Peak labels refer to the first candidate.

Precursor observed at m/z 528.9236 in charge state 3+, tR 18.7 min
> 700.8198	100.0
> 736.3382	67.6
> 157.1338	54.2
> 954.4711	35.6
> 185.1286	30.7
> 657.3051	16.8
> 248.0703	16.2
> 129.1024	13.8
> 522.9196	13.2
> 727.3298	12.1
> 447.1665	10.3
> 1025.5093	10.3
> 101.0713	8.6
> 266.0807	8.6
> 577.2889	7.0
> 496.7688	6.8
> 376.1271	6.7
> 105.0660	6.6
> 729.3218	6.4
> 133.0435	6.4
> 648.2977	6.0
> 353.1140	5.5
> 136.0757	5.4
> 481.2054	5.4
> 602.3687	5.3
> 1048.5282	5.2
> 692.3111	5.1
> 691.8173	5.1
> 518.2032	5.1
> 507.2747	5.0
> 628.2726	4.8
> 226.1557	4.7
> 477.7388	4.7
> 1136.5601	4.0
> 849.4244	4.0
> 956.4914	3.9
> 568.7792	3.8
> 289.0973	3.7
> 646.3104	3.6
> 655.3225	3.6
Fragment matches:
  266.0807 y2
  353.1140 y3
  481.2054 y4
  628.2726 y5
  729.3218 y6
  954.4711 y8
  477.7388 y8²⁺
  1025.5093 y9
  577.2889 y10²⁺
  657.3051 y11²⁺
  700.8198 y12²⁺
  736.3382 y13²⁺
  185.1286 b2
  248.0703 y2-H2O
  568.7792 y10-NH3²⁺
  648.2977 y11-H2O²⁺
  691.8173 y12-H2O²⁺
  692.3111 y12-NH3²⁺
  727.3298 y13-H2O²⁺
  157.1338 a2
  522.9196 prec-H2O³⁺
  226.1557 int(PK)
  289.0973 int(C[+57.0215]Q)
  376.1271 int(SC[+57.0215]Q)
  447.1665 int(ASC[+57.0215]Q)
  602.3687 int(PKTFK)
  101.0713 imm Q
  133.0435 imm C(cam)
Likeliest peptide: LASC[+57.0215]QAPKTFKSC[+57.0215]S (99%)
Molecular formula: C66H109N19O22S2
Monoisotopic mass: 1583.7436 Da
Precursor mass error: +3.4 ppm
Matched intensity: 87%
Bonds covered: 11 of 13
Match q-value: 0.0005
Protein match: Mucin-6 (MUC6, Q6W4X9)
Position in protein: 761-774
Taxon: Homo sapiens
Residues whose order the peaks leave open: P7-K8, C13-S14

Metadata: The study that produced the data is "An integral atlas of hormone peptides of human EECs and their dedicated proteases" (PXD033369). The sample was obtained from Homo sapiens. Conditions of this sample: genotype: wild type. The peptides were measured without protease digestion. Measured on Orbitrap Exploris 480.